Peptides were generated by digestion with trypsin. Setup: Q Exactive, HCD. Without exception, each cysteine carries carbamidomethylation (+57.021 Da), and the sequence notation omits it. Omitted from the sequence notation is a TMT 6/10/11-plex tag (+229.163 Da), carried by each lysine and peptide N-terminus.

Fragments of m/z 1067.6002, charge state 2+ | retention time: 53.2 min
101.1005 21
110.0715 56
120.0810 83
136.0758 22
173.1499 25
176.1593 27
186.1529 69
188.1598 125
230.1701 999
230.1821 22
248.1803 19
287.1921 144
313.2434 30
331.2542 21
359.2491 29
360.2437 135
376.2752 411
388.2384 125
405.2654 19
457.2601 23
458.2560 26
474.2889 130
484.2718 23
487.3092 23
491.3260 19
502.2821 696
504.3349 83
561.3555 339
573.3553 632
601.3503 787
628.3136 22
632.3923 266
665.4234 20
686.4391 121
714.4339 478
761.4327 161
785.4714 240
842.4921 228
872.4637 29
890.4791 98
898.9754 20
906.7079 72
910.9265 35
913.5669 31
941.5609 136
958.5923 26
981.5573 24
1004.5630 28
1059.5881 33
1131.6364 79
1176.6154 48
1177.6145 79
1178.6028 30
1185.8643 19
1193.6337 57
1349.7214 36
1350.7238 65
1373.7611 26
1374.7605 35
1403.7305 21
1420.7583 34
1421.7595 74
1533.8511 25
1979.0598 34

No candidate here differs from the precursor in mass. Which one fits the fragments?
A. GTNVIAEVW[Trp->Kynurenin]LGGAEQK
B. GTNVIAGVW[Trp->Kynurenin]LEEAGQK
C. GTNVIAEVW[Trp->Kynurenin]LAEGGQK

B, i.e. GTNVIAGVW[Trp->Kynurenin]LEEAGQK.

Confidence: fairly high, 90%
Assignments:
230.1701  cleaved tag
287.1921  b1
359.2491  y1-17
360.2437  a2
376.2752  y1
388.2384  b2
474.2889  a3
484.2718  b3-18
487.3092  y2-17
502.2821  b3
504.3349  y2
561.3555  y3
573.3553  a4
601.3503  b4
632.3923  y4
686.4391  a5
714.4339  b5
761.4327  y5
785.4714  b6
842.4921  b7
872.4637  y6-18
890.4791  y6
913.5669  a8
941.5609  b8
1131.6364  b9
1176.6154  y8-17
1193.6337  y8
1349.7214  y10
1373.7611  b11
1374.7605  b11 isotope
1403.7305  y11-17
1420.7583  y11
1533.8511  y12